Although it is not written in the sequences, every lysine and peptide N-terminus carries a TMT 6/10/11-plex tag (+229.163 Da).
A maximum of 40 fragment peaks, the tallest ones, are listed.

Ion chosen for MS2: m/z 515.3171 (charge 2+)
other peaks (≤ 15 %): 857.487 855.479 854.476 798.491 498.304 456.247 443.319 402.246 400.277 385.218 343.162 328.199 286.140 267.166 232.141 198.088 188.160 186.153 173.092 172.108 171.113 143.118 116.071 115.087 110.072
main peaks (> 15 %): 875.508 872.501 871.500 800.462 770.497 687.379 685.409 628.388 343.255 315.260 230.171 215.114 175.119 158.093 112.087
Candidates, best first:
* LGDLGLGR 99%
Monoisotopic mass: 1028.6181 Da
Error: +1.5 ppm
Intensity explained: 66%
Cleavages seen: 6 of 7
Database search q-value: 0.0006
Neutral mass: 1028.620 Da
Order not fixed by the main ion series: D3-L4
Identified fragments:
175.119	y1
232.141	y2
402.246	y4
687.379	y7
343.255	b1
400.277	b2
628.388	b4
685.409	b5
798.491	b6
158.093	y1-NH3
215.114	y2-NH3
328.199	y3-NH3
385.218	y4-NH3
498.304	y5-NH3
315.260	a1
770.497	a6
143.118	int LG-CO
171.113	int LG
286.140	int GDL
343.162	int GDLG
112.087	imm(R-NH3)
230.171	intact tag

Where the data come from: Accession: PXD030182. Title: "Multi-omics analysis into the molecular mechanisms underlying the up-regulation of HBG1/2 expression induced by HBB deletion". The specimen is from Homo sapiens. FASP trypsin digestion, 6-plex TMT labelling, HPLC peptide fractionation, TiO2 phosphopeptide enrichment; nano-LC (EASY-nLC 1000) C18 gradient with formic acid/acetonitrile, Orbitrap Exploris 480, DDA top-15 HCD. Sample conditions: strain: HUDEP2; material: cells; mixed conditions: wild type and HBB knockout. The proteins were cleaved with trypsin. Precursors were fragmented using HCD.